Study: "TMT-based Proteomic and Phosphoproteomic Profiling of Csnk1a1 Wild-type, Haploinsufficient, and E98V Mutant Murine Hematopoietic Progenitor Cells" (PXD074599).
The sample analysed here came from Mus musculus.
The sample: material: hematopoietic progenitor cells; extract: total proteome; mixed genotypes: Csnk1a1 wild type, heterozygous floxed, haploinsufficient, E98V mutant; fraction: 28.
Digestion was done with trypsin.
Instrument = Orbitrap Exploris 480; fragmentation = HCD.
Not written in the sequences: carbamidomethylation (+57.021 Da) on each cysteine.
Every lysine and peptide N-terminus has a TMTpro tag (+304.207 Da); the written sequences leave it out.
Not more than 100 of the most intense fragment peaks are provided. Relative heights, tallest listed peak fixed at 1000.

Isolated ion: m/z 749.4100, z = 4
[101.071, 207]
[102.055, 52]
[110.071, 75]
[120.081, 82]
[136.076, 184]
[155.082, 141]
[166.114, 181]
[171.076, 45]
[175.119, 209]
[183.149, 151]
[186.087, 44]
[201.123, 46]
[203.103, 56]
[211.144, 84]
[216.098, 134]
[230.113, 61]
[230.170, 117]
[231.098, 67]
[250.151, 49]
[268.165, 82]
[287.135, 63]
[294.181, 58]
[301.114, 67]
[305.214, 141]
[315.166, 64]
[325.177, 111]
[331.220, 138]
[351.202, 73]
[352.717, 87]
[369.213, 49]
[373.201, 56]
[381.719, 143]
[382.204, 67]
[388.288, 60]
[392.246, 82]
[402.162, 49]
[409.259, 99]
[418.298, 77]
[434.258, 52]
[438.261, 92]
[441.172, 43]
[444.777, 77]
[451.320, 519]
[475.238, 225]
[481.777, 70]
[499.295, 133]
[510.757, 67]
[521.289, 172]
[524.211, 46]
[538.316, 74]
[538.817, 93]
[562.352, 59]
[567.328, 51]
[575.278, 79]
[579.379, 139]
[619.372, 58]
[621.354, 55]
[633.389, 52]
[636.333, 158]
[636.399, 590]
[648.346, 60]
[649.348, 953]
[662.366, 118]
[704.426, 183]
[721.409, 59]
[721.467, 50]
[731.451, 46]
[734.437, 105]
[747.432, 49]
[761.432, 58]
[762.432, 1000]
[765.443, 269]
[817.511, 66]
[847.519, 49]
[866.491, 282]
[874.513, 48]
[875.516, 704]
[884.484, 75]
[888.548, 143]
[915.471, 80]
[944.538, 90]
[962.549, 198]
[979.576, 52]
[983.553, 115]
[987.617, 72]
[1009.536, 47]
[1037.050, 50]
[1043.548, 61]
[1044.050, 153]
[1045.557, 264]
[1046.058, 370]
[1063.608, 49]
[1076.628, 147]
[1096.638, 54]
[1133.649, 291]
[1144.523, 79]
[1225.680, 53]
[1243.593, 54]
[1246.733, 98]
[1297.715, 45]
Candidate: SEQLLSTQGDASQVIGPLTEGQK, very high
Modified residues: only the fixed ones; Calculated mass: 2993.6166 Da; Mass error: -1.9 ppm; Explained intensity: 59%; Bonds covered: 15 of 22; From protein: Conserved oligomeric Golgi complex subunit 5 (Cog5, Q8C0L8); Protein positions: 522-544; Protein's organism: Mus musculus; Neutral mass: 2993.611 Da
Fragment ions: 101.071 (imm(Q)) | 102.055 (imm(E)) | 155.082 (int(GP)) | 183.149 (int(PL-CO)) | 186.087 (int(QG)) | 201.123 (int(LS)) | 203.103 (int(TE-CO)) | 211.144 (int(PL)) | 216.098 (int(SQ)) | 230.113 (int(TQ)) | 231.098 (int(TE)) | 268.165 (int(IGP)) | 287.135 (int(TQG)) | 301.114 (int(QGD)) | 305.214 (whole tag) | 315.166 (int(SQV)) | 369.213 (int(GPLT)) | 392.246 (b1) | 402.162 (int(TQGD)) | 451.320 (y1) | 481.777 (y6-NH3 2+) | 521.289 (b2) | 538.817 (y7 2+) | 562.352 (y2-NH3) | 567.328 (y8 2+) | 579.379 (y2) | 619.372 (y3-NH3) | 621.354 (a3) | 636.399 (y3) | 649.348 (b3) | 734.437 (a4) | 747.432 (y4-H2O) | 762.432 (b4) | 765.443 (y4) | 847.519 (a5) | 866.491 (y5) | 875.516 (b5) | 944.538 (b6-H2O) | 962.549 (b6) | 979.576 (y6) | 1076.628 (y7) | 1133.649 (y8) | 1246.733 (y9)